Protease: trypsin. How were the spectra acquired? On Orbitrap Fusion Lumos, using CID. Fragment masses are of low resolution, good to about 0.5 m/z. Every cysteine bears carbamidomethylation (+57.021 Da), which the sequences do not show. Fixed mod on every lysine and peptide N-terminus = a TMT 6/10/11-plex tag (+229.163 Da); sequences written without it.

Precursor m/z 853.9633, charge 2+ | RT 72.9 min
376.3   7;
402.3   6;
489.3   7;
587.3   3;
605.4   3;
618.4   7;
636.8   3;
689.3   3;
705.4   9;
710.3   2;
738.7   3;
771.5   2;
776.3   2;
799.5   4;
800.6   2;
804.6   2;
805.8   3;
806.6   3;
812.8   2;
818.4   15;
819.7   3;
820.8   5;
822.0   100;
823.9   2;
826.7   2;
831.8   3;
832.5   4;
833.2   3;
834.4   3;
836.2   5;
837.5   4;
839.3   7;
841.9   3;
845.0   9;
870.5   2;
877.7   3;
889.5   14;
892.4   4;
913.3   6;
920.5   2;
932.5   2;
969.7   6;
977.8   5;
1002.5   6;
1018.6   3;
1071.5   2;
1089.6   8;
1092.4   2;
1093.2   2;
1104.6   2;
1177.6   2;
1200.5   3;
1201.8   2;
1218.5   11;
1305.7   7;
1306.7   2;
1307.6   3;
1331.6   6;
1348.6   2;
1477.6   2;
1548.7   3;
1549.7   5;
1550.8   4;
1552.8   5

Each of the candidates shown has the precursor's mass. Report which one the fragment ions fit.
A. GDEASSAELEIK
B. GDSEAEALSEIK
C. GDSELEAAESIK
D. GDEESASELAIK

Answer B: GDSEAEALSEIK.

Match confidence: firm
Fragment ions: 376.3 is y1+; 402.3 is b2+; 618.4 is y3+; 689.3 is b5+; 705.4 is y4+; 818.4 is b6+; 845.0 is parent-H2O++; 889.5 is y6+ or b7+; 1002.5 is b8+; 1018.6 is y7+; 1071.5 is b9-H2O+; 1089.6 is y8+; 1200.5 is b10-H2O+; 1218.5 is b10+; 1305.7 is y10+; 1306.7 is y10+ isotope; 1331.6 is b11+